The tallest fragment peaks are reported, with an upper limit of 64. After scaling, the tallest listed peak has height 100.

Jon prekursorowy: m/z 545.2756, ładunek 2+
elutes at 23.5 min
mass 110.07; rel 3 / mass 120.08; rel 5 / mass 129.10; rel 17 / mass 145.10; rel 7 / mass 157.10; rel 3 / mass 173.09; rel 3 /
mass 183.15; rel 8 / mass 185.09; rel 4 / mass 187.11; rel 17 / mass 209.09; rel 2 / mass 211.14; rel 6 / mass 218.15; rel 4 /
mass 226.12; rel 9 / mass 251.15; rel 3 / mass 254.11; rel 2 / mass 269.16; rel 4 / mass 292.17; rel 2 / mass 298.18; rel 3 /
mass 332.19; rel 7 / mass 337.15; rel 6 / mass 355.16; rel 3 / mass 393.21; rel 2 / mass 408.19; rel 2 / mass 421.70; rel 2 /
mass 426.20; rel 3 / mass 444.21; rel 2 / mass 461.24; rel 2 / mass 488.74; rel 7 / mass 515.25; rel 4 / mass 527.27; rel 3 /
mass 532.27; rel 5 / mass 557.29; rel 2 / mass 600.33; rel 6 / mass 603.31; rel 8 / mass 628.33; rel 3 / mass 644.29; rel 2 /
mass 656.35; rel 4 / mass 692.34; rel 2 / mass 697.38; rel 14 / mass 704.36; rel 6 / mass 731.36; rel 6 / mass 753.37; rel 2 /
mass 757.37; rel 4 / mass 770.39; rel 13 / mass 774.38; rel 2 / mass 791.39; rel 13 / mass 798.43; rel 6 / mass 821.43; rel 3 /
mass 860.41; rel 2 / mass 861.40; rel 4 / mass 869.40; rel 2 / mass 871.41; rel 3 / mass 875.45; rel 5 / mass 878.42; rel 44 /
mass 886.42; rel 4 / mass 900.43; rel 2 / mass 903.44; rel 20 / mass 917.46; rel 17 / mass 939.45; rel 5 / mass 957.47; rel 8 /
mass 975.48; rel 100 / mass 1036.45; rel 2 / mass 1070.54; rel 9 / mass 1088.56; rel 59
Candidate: TAFNGRQQPA [good, 90%]
PTMs: none
Molecular formula: C46H72N16O15
Calculated mass: 1088.5363 Da
Precursor error: +0.3 ppm
Backbone bonds with an ion: 4 of 9
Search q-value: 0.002
From protein: EMILIN-1 (EMILIN1, Q9Y6C2)
Neutral mass: 1088.537 Da
Order not shown by the fragments: T1-A2, G5-Q8, P9-A10
Fragment annotation: 903.44 [b8]; 187.11 [y2]; 917.46 [y8]; 770.39 [y7]; 145.10 [a2]; 120.08 [immonium F]; 875.45 [a8]; 656.35 [y6]; 886.42 [b8-NH3]; 757.37 [b7-H2O]; 426.20 [y4-NH3]; 173.09 [b2]; 292.17 [a3]; 900.43 [y8-NH3]; 753.37 [y7-NH3]
Looks chimeric with: LPSSTAAENKA, 2+, precursor 544.78. Ions: 211.14 [b2]; 218.15 [y2]; 298.18 [b3]; 332.19 [y3]; 461.24 [y4]; 532.27 [y5]; 557.29 [b6]; 603.31 [y6]; 628.33 [b7]; 704.36 [y7]; 791.39 [y8]; 871.41 [b9]; 878.42 [y9]; 975.48 [y10]

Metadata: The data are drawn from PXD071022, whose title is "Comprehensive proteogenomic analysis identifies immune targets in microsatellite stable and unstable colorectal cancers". Sampled organism(s): Homo sapiens. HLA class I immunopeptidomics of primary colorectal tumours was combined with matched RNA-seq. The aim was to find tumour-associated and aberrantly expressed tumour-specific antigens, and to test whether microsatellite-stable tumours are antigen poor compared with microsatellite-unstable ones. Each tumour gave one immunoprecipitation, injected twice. Experimental condition: material: primary tumor tissue (colon); clinical group: colorectal adenocarcinoma; extract: HLA class I peptides (W6/32 immunoprecipitation). Keep in mind that nobody digested this sample with a protease before measuring it. Mass spectrometer: Orbitrap Ascend.